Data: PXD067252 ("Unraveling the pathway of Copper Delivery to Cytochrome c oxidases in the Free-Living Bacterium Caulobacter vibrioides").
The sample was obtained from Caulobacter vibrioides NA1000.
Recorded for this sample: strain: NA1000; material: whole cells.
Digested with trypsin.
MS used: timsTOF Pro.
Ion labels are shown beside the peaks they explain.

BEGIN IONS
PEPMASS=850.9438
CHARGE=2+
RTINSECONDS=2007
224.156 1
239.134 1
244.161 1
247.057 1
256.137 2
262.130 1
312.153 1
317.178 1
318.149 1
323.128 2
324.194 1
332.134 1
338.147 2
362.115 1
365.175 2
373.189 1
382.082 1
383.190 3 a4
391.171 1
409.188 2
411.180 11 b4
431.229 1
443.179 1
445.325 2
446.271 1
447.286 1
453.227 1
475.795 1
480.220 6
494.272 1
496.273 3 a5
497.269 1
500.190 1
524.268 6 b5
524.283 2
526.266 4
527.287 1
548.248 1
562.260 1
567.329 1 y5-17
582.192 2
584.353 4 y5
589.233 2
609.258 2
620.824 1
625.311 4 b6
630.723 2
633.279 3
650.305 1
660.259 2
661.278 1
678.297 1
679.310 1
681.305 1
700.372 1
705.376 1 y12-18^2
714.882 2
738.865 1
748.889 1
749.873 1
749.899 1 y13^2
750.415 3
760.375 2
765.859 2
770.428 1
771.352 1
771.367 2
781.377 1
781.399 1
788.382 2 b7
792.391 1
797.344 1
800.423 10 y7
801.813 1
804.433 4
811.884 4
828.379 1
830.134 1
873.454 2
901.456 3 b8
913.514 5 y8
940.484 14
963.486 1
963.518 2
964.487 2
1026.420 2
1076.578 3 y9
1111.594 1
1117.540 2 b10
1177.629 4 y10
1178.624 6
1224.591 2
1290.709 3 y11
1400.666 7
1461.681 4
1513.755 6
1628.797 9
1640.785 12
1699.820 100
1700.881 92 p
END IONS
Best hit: MAAHITYLSEPALQR
Est. probability: 90%
Intensity explained: 36%
Backbone bonds with an ion: 7 of 14
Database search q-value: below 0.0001
Taxon: Caulobacter vibrioides
Precursor neutral mass: 1699.873 Da
Order taken from the database: M1-A2, A3-H4, S9-E10, P11-R15